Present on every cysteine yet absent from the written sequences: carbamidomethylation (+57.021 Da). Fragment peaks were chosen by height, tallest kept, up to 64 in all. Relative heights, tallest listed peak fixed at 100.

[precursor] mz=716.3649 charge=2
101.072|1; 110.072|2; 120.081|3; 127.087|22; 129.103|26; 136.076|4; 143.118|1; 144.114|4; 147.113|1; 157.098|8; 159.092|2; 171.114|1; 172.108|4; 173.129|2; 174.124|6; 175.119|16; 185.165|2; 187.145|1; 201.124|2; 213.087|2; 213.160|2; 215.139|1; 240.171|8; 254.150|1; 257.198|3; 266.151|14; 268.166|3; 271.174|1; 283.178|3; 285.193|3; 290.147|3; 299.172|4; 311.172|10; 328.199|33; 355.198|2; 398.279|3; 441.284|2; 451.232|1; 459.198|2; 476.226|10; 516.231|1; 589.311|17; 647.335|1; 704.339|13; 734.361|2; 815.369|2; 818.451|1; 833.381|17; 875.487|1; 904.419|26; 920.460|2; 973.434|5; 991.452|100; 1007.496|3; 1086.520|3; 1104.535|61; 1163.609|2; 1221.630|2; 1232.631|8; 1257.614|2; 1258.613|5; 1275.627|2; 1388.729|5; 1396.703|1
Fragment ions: y1 at 175.119 | y2 at 290.147 | y3 at 476.226 | y4 at 589.311 | y5 at 704.339 | y6 at 833.381 | y7 at 904.419 | y8 at 991.452 | y9 at 1104.535 | y10 at 1275.627 | b2 at 157.098 | b3 at 328.199 | b4 at 441.284 | b11 at 1257.614 | y3-NH3 at 459.198 | y6-H2O at 815.369 | y8-H2O at 973.434 | y9-H2O at 1086.520 | y10-NH3 at 1258.613 | b3-NH3 at 311.172 | a2 at 129.103 | int. LS-CO at 173.129 | int. LS at 201.124 | int. K(carb)L-CO at 257.198 | int. K(carb)L at 285.193 | Imm-W at 159.092
Hits:
* GVK(carb)LSAEDIWDR - 90%
Chemical formula: C62H98N18O21
Mass error: -0.1 ppm
Intensity explained: 74%
Bond coverage: 10 of 11

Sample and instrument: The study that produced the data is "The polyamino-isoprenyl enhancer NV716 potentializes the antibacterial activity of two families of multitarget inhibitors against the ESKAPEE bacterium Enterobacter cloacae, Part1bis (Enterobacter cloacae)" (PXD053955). Taxonomy: Enterobacter cloacae. Experimental condition: strain: ATCC 23355; material: cell lysate; extract: streptavidin enrichment of click-labelled proteins. Peptides were generated by digestion with trypsin. Instrument used: Q Exactive Plus. Charge deconvolution was applied to those fragments whose charge was readable.